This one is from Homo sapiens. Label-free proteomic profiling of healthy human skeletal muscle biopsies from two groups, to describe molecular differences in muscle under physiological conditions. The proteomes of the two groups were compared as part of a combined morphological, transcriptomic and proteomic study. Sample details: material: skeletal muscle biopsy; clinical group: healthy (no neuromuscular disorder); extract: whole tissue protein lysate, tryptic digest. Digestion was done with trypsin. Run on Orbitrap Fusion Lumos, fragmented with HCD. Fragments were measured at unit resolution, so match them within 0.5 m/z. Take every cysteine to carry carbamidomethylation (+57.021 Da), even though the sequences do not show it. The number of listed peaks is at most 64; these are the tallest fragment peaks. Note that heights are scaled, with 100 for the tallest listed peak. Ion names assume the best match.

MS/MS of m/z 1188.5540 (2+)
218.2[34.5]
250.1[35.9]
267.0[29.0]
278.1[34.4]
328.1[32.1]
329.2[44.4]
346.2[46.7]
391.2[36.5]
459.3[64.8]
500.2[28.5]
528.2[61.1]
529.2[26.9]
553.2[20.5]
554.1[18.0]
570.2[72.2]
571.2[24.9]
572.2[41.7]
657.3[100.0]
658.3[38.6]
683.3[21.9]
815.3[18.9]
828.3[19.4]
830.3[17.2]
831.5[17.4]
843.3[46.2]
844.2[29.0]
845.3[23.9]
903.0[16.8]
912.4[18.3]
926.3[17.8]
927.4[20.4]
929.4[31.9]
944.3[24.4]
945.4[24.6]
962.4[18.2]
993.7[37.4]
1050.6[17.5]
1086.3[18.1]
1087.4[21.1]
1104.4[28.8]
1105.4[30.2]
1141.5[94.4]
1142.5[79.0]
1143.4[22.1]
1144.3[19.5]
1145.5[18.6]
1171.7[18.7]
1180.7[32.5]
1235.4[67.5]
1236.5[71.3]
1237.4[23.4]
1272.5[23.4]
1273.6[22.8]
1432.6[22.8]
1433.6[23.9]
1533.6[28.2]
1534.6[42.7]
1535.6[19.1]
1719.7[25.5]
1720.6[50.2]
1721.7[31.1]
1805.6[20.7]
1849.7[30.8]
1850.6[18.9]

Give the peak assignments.
y2 = 218.2, a2 = 250.1, b2 = 278.1, y3-H2O = 328.1, y3-NH3 = 329.2, y3 = 346.2, b3 = 391.2, y4 = 459.3, a4 = 500.2, b4 = 528.2, b4 M+1 = 529.2, y5 = 572.2, b5 = 657.3, b5 M+1 = 658.3, a6 = 815.3, b6 = 843.3, b6 M+1 = 844.2, b14++ = 903.0, y8-NH3 = 912.4, b7-H2O = 926.3, b7-NH3 = 927.4, y8 = 929.4, b7 = 944.3, y16++ = 993.7, b8-H2O = 1086.3, b8-NH3 = 1087.4, b8 = 1104.4, y10 = 1141.5, y10 M+1 = 1142.5, b9 = 1235.4, y11 = 1272.5, y11 M+1 = 1273.6, y12 = 1432.6, y12 M+1 = 1433.6, y13 = 1533.6, y14 = 1719.7

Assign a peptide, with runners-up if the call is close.
- NYLHEWTCMPDQNDIIQAK, 0.90